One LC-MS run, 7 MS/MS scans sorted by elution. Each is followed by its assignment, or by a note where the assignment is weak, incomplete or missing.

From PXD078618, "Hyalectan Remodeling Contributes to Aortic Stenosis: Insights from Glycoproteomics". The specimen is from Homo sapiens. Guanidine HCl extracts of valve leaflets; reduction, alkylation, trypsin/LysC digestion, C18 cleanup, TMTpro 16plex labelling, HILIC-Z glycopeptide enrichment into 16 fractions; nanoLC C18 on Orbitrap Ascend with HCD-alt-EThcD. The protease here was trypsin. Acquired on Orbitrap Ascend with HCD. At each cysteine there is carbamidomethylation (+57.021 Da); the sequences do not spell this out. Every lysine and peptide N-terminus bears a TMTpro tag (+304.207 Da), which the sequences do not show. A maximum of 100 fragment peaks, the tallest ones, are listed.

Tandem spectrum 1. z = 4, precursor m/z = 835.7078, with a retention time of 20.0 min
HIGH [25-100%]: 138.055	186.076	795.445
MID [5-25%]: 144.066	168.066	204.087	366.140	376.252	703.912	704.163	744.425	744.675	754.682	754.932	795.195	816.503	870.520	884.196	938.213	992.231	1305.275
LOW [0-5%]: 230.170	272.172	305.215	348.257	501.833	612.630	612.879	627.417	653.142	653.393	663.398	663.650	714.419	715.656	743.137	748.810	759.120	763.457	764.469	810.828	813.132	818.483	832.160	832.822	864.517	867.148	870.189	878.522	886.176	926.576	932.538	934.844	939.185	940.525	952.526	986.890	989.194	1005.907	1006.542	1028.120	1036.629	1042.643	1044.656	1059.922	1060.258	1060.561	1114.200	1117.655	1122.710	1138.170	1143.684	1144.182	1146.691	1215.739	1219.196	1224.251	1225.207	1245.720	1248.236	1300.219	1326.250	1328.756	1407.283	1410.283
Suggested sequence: unidentified

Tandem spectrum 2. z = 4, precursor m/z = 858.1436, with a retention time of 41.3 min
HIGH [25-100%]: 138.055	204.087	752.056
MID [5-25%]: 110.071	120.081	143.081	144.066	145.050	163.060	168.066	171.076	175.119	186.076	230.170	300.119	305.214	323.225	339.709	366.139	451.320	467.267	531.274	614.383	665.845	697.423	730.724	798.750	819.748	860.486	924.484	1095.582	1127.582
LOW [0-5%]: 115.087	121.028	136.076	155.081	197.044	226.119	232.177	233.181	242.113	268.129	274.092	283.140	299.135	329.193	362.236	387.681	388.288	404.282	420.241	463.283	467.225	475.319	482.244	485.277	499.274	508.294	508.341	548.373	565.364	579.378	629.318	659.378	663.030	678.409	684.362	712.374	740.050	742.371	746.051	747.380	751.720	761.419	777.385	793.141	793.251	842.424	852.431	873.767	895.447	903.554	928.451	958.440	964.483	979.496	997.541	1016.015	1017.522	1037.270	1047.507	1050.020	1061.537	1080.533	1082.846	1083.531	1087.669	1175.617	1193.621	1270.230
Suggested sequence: DLN(+1378.48)ETIHYM(+15.99)YK [0.90]
Molecular formula: C132[13C]14H231N19[15N]4O67S
Precursor error: +0.2 ppm
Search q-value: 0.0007
Protein: Legumain (LGMN, Q99538)
Organism: Homo sapiens
Residues the ladder does not order: L2-I6
Fragment ions: 110.071 = H immonium; 136.076 = Y immonium; 138.055 = HexNAc fragment; 144.066 = HexNAc fragment; 168.066 = HexNAc-2H2O; 186.076 = HexNAc-H2O; 204.087 = HexNAc; 305.214 = whole tag; 366.139 = HexHexNAc; 420.241 = b1; 451.320 = y1; 499.274 = y5-CH4SO^2+; 531.274 = y5^2+; 614.383 = y2; 684.362 = Y0^3+; 697.423 = y3-CH4SO; 752.056 = Y1^3+; 761.419 = y3; 819.748 = Y2^3+; 860.486 = y4-CH4SO; 873.767 = Y3^3+; 924.484 = y4; 997.541 = y5-CH4SO; 1061.537 = y5

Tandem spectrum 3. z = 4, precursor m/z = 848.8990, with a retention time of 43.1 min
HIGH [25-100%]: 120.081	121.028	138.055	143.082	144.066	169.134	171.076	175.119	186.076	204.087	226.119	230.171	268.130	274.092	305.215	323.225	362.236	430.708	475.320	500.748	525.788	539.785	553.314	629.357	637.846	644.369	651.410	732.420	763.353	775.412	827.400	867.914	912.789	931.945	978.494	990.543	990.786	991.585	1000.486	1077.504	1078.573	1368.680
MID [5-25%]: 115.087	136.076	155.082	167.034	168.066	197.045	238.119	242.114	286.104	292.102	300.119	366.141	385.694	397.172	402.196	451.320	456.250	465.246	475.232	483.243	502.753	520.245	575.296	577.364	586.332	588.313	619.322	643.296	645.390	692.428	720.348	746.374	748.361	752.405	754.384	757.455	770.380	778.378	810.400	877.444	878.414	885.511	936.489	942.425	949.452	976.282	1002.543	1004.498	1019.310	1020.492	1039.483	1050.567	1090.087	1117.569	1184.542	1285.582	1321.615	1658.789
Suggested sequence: RQECSIPVCGQDQVTVAMTPR plus O-linked sugar of composition HexNAc1Hex1NeuAc1 (+656.228 Da), site not determined [0.90]
Fragment ions: 138.055 = HexNAc fragment; 144.066 = HexNAc fragment; 168.066 = HexNAc-2H2O; 175.119 = y1; 186.076 = HexNAc-H2O; 204.087 = HexNAc; 274.092 = NeuAc-H2O; 292.102 = NeuAc; 305.215 = whole tag; 366.141 = HexHexNAc; 483.243 = b5^2+; 539.785 = b6^2+; 575.296 = y5; 588.313 = b7^2+; 637.846 = b8^2+; 746.374 = b10^2+; 775.412 = y7; 810.400 = b11^2+; 867.914 = b12^2+; 877.444 = y16-H2O^2+; 912.789 = Y0^3+; 931.945 = b13^2+; 1002.543 = y9; 1050.567 = a6; 1078.573 = b6; 1117.569 = y10; 1368.680 = Y0^2+; 1658.789 = y15

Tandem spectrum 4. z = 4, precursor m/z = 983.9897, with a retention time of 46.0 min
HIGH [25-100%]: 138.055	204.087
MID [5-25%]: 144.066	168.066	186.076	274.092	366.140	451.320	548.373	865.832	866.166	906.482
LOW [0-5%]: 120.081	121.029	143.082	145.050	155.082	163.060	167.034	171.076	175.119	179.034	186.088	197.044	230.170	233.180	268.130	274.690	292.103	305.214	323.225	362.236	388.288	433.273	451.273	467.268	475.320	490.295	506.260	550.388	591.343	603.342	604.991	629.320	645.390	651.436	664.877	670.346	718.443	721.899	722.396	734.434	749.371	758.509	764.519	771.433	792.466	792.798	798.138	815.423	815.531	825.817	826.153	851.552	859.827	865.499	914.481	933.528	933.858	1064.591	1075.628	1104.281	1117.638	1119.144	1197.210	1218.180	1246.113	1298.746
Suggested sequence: SQNDKFNVSLTVK plus an N-glycan near 1541 Da; its composition is open [0.90]
Fragment ions: 120.081 = F immonium; 138.055 = HexNAc fragment; 144.066 = HexNAc fragment; 168.066 = HexNAc-2H2O; 186.076 = HexNAc-H2O; 204.087 = HexNAc; 305.214 = whole tag; 366.140 = HexHexNAc; 451.320 = y1; 550.388 = y2; 591.343 = b5^2+; 651.436 = y3; 664.877 = b6^2+; 721.899 = b7^2+; 722.396 = b7^2+ isotope; 749.371 = b4; 764.519 = y4; 771.433 = b8^2+; 798.138 = Y0^3+; 851.552 = y5; 865.832 = Y1^3+; 866.166 = Y1^3+ isotope; 933.528 = Y2^3+; 933.858 = Y2^3+ isotope

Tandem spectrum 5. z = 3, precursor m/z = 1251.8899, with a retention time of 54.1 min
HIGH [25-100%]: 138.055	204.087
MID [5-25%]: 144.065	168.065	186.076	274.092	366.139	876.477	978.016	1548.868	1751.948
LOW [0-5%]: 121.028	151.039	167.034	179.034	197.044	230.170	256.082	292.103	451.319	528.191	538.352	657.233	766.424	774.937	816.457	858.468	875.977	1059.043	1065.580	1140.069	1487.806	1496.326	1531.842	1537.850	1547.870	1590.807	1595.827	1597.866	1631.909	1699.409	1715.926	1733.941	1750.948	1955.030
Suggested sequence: TLFCN(+2204.77)ASK [0.90]
Molecular formula: C140[13C]14H251N19[15N]4O80S
Precursor error: +3.4 ppm
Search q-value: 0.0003
Protein: C4b-binding protein beta chain (C4BPB, P20851)
Organism: Homo sapiens
Residues the ladder does not order: T1-A6
Fragment ions: 138.055 = HexNAc fragment; 144.065 = HexNAc fragment; 168.065 = HexNAc-2H2O; 186.076 = HexNAc-H2O; 204.087 = HexNAc; 274.092 = NeuAc-H2O; 292.103 = NeuAc; 366.139 = HexHexNAc; 451.319 = y1; 528.191 = Hex2HexNAc; 538.352 = y2; 657.233 = HexHexNAcNeuAc; 774.937 = Y0^2+; 876.477 = Y1^2+; 978.016 = Y2^2+; 1059.043 = Y3^2+; 1140.069 = Y4^2+; 1548.868 = Y0; 1751.948 = Y1; 1955.030 = Y2

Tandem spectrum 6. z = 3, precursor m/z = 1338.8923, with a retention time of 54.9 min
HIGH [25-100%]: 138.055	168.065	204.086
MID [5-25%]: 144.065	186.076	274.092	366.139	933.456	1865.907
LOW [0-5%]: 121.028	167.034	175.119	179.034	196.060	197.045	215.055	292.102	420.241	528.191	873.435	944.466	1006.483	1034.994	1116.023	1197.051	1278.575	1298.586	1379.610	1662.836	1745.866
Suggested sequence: DFYVDEN(+2350.83)TTVR with an M+1 precursor [0.90]
Molecular formula: C157[13C]7H258N22[15N]2O90
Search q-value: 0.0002
Protein: Kallistatin (SERPINA4, P29622)
Organism: Homo sapiens
Residues the ladder does not order: F2-Y3, V4-D5, E6-V10
Fragment ions: 138.055 = HexNAc fragment; 144.065 = HexNAc fragment; 168.065 = HexNAc-2H2O; 175.119 = y1; 186.076 = HexNAc-H2O; 204.086 = HexNAc; 274.092 = NeuAc-H2O; 292.102 = NeuAc; 366.139 = HexHexNAc; 420.241 = b1; 528.191 = Hex2HexNAc; 933.456 = y8; 944.466 = b5; 1006.483 = Y1+Fuc^2+; 1034.994 = Y2^2+; 1116.023 = Y3^2+; 1197.051 = Y4^2+; 1662.836 = Y0; 1865.907 = Y1

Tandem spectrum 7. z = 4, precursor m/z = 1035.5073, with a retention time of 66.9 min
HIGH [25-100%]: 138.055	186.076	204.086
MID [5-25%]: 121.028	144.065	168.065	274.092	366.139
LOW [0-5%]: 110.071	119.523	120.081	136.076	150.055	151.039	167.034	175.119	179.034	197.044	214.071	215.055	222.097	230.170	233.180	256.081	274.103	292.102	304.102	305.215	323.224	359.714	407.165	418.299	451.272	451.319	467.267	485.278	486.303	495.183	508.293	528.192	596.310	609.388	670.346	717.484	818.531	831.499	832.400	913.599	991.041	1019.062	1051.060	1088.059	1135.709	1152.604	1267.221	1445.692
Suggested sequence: no peptide assigned